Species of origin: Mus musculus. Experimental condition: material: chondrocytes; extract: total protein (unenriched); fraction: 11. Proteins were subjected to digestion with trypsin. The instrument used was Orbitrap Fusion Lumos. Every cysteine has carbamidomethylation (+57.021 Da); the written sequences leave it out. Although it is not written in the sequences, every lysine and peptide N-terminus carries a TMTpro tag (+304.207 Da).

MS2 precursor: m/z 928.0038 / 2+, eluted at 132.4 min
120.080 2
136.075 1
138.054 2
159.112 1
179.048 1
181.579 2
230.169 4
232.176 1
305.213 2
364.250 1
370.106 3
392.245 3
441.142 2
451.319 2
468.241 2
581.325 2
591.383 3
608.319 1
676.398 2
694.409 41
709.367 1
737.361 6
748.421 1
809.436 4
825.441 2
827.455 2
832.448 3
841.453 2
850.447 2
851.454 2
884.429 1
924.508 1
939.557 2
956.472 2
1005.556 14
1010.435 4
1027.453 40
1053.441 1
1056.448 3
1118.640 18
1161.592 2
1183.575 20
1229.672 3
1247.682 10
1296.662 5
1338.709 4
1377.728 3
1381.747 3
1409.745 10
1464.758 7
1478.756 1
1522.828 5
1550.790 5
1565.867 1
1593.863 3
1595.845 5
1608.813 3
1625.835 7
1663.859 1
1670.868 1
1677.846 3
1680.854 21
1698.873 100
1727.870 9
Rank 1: SSEELPVDIILASVG with a sodium ion in place of a proton (+21.982 Da) (unlocalised)
Estimated probability: 90%
Taxon: Mus musculus | Neutral mass: 1853.993 Da
Peaks accounted for: {"305.213": "cleaved tag", "364.250": "a1", "392.245": "b1", "608.319": "b3", "709.367": "a4", "737.361": "b4", "809.436": "y8", "850.447": "b5", "1005.556": "y10", "1118.640": "y11", "1183.575": "b8", "1229.672": "y12-H2O", "1247.682": "y12", "1296.662": "b9", "1381.747": "a10", "1409.745": "b10", "1522.828": "b11", "1565.867": "a12", "1593.863": "b12"}